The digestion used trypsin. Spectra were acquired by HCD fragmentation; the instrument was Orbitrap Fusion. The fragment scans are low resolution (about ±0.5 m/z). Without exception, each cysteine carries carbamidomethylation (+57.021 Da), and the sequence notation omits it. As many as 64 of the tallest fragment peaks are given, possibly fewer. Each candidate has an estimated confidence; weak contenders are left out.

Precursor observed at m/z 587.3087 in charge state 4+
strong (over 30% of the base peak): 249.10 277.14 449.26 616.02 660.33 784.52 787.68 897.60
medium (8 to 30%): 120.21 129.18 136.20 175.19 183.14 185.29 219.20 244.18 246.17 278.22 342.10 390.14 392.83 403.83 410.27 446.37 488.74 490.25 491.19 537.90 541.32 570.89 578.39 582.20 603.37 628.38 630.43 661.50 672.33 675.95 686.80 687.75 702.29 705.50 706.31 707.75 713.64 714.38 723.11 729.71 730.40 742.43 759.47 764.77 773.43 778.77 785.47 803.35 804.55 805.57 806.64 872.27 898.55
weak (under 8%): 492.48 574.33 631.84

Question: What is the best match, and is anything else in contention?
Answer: KLFTGWRDPELTELGIDEAR, 99%

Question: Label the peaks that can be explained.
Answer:
  175.19 y1
  246.17 y2
  490.25 y4
  603.37 y5
  660.33 y6
  773.43 y7
  729.71 y13++
  616.02 b10++
  723.11 b12++
  787.68 b13++
  672.33 b11++ or y12++
  120.21 imm(F)
  491.19 y4 M+1
  661.50 y6 M+1

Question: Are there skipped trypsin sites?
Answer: Cleavage was missed after K1 and R7, for a total of 2.

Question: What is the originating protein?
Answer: 2,3-bisphosphoglycerate-dependent phosphoglycerate mutase (gpmA, A9W5P5), residues 19 to 38.

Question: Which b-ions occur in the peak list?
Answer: b10, b12 and b13.

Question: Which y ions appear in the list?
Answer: y1, y2, y4, y5, y6, y7 and y13.